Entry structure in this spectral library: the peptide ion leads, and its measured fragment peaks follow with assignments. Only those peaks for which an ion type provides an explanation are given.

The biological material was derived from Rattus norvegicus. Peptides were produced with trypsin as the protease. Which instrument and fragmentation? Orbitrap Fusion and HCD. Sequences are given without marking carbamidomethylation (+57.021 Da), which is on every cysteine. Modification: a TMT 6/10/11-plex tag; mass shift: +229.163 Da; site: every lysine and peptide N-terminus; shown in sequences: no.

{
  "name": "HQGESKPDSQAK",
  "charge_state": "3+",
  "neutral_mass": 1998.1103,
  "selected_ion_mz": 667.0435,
  "mass_to_charge": [1504.842, 874.485, 816.953, 808.442, 776.911, 759.420, 752.922, 669.365, 662.404, 659.895, 616.375, 602.848, 563.325, 495.288, 447.312, 376.277, 367.230, 339.234, 230.170],
  "intensity": [8, 43, 26, 10, 11, 11, 10, 42, 51, 13, 8, 19, 19, 9, 24, 27, 34, 22, 100],
  "ann": ["y10", "y6", "y11(2+)", "y11-NH3(2+)", "b10(2+)", "y5-H2O", "y10(2+)", "b8(2+)", "y4", "y8(2+)", "y7(2+)", "b7-H2O(2+)", "b6(2+)", "b2", "y2", "y1", "b1", "a1", "whole tag"]
}
Confidence in the match: confident, 99%

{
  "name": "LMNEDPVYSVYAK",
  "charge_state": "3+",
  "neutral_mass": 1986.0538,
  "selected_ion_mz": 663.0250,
  "mass_to_charge": [1260.613, 1028.528, 1000.534, 959.540, 929.461, 832.407, 815.389, 814.397, 796.477, 717.381, 709.445, 689.386, 610.377, 588.338, 560.344, 474.295, 447.313, 446.301, 376.276, 343.254, 315.259, 251.103, 245.077, 233.092, 230.170, 227.066, 223.108, 197.128, 169.133, 136.075],
  "intensity": [4, 16, 8, 6, 10, 100, 3, 4, 10, 18, 8, 6, 55, 16, 2, 14, 41, 2, 39, 16, 6, 3, 2, 3, 33, 2, 2, 4, 12, 35],
  "ann": ["b9-H2O", "b7", "a7", "y6", "b6", "b5", "b5-NH3", "b5-H2O", "y5", "b4", "y4", "a4", "y3", "b3", "a3", "b2", "y2", "a2", "y1", "b1", "a1", "internal YS", "internal ED", "internal YS-H2O", "whole tag", "internal ED-H2O", "internal YS-CO", "internal PV", "internal PV-CO", "immonium Y"]
}
Confidence in the match: confident, 99%

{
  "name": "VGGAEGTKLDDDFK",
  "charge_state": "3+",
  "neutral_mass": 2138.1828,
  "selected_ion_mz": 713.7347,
  "mass_to_charge": [981.511, 906.486, 905.984, 877.474, 868.426, 813.445, 808.931, 801.432, 773.437, 753.399, 751.919, 751.418, 749.424, 748.923, 700.384, 693.905, 643.362, 638.372, 636.391, 615.367, 579.849, 523.345, 514.320, 486.324, 443.282, 386.261, 376.276, 329.239, 301.244, 230.170],
  "intensity": [7, 12, 7, 2, 8, 2, 13, 4, 4, 13, 7, 7, 4, 4, 5, 11, 11, 16, 2, 6, 6, 41, 7, 7, 6, 6, 14, 15, 20, 100],
  "ann": ["y6", "y13(2+) 13C", "y13(2+)", "y12(2+)", "y5", "y10(2+)", "b12(2+)", "b7", "a7", "y4", "b11(2+) 13C", "b11(2+)", "y9(2+) 13C", "y9(2+)", "b6", "b10(2+)", "b5", "y3", "b9(2+)", "a5", "b8(2+)", "y2", "b4", "a4", "b3", "b2", "y1", "b1", "a1", "whole tag"]
}
Confidence in the match: confident, 99%

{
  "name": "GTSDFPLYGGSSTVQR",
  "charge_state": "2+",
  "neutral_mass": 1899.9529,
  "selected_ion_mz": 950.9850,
  "mass_to_charge": [1224.608, 1164.598, 1147.574, 1146.586, 1110.572, 1082.570, 1067.550, 954.462, 947.503, 919.509, 834.419, 791.400, 737.367, 734.378, 709.372, 590.299, 572.287, 503.294, 475.272, 447.277, 402.246, 388.240, 385.220, 374.207, 365.146, 360.245, 358.213, 303.177, 287.192, 286.151, 278.113, 259.197, 230.170, 228.134, 221.092, 211.144, 183.149, 175.119, 158.092, 136.075, 120.081],
  "intensity": [2, 17, 2, 2, 2, 3, 4, 8, 17, 7, 9, 7, 35, 3, 16, 100, 7, 3, 6, 6, 4, 9, 3, 6, 5, 9, 3, 5, 9, 9, 2, 5, 37, 2, 3, 8, 14, 26, 5, 12, 7],
  "ann": ["b10", "y11", "y11-NH3", "y11-H2O", "b8", "a8", "y10", "y9", "b7", "a7", "b6", "y8", "b5", "y7", "a5", "b4", "b4-H2O", "y4", "b3", "a3", "y3", "b2", "y3-NH3", "internal PLY", "internal YGGS", "a2", "internal FPL", "y2", "b1", "y2-NH3", "internal YGG", "a1", "whole tag", "internal VQ", "internal YG", "internal PL", "internal PL-CO", "y1", "y1-NH3", "immonium Y", "immonium F"]
}
Confidence in the match: confident, 99%

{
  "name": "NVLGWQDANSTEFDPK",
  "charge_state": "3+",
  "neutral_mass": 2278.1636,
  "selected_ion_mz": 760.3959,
  "mass_to_charge": [1113.587, 1042.550, 1025.523, 927.523, 799.466, 771.471, 735.423, 613.386, 588.355, 556.366, 528.370, 473.328, 443.282, 415.287, 376.276, 344.213, 316.218, 244.108, 244.093, 237.168, 231.097, 230.170, 216.113, 203.103, 202.082, 159.092, 120.081],
  "intensity": [3, 13, 2, 7, 13, 14, 3, 43, 5, 33, 2, 100, 27, 14, 20, 19, 2, 6, 6, 5, 2, 28, 3, 2, 2, 18, 6],
  "ann": ["b8", "b7", "b7-NH3", "b6", "b5", "a5", "y4", "b4", "y3", "b3", "a3", "y2", "b2", "a2", "y1", "b1", "a1", "internal GW", "internal QD", "y2(2+)", "internal TE", "whole tag", "internal GW-CO", "internal TE-CO", "internal NS", "immonium W", "immonium F"]
}
Confidence in the match: confident, 99%